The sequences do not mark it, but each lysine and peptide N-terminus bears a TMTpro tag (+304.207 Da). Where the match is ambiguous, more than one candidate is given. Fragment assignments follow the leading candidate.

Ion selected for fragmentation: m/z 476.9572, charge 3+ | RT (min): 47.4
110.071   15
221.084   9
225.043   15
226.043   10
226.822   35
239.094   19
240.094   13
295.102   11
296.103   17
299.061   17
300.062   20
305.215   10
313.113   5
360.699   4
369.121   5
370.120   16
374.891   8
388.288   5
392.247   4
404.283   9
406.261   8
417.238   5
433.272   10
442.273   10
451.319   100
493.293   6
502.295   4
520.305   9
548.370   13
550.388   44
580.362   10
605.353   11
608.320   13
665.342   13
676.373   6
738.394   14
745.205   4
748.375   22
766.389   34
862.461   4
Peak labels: y1 +K (451.319), y2 +V (550.388), b1 +T (406.261), b2 +S (493.293), b3 +D (608.320), b4 +G (665.342), b5 +T (766.389), b5-H2O (748.375), a5 (738.394), cleaved tag (305.215)
Best hit: TSDGTLVK (prob. 50%) or TSDGTIVK (prob. 50%)
I/L variants: identical fragment masses.

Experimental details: The sample derives from Bdellovibrio bacteriovorus HD100. Sample details: strain: HD100 and K-12 MG1655; material: cell pellet; genotype: wild type; medium: Ca/HEPES buffer. The protease here was trypsin. The data come from Orbitrap Fusion Lumos.